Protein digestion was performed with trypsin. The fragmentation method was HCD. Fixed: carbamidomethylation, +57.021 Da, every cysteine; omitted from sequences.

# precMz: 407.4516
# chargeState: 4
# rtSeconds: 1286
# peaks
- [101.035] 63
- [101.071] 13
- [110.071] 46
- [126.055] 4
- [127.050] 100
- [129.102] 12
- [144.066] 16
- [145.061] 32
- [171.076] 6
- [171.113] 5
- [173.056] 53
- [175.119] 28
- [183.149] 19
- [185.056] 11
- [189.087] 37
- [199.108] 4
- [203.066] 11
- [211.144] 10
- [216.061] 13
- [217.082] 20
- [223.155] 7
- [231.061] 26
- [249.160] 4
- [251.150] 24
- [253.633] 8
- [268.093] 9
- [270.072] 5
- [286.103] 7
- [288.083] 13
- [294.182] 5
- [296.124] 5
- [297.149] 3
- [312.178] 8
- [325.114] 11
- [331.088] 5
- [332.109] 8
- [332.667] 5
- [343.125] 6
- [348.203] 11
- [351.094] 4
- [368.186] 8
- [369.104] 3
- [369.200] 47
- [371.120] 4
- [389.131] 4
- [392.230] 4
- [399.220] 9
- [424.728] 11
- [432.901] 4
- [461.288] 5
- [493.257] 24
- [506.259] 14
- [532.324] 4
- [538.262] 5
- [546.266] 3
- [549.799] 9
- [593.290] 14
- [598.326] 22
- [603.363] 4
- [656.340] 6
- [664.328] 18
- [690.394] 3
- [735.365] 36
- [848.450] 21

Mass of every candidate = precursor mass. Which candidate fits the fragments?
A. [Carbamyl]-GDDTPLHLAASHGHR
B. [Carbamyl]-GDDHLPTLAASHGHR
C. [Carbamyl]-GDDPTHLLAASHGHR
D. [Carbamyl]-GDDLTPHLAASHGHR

Answer: A, [Carbamyl]-GDDTPLHLAASHGHR.

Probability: 99%
Identified fragments:
175.119 y(1)
312.178 y(2)
369.200 y(3)
506.259 y(4)
253.633 y(4)^2
593.290 y(5)
297.149 y(5)^2
664.328 y(6)
332.667 y(6)^2
735.365 y(7)
368.186 y(7)^2
848.450 y(8)
424.728 y(8)^2
493.257 y(9)^2
549.799 y(10)^2
598.326 y(11)^2
399.220 y(11)^3
432.901 y(12)^3
101.035 b(1)
216.061 b(2)
331.088 b(3)
171.113 internal TP-28
183.149 internal PL-28
189.087 internal DT-28
199.108 internal TP
203.066 internal DD-28
211.144 internal PL
217.082 internal DT
223.155 internal LH-28
231.061 internal DD
251.150 internal LH
332.109 internal DDT
348.203 internal PLH
461.288 internal PLHL
532.324 internal PLHLA
603.363 internal PLHLAA
110.071 immonium H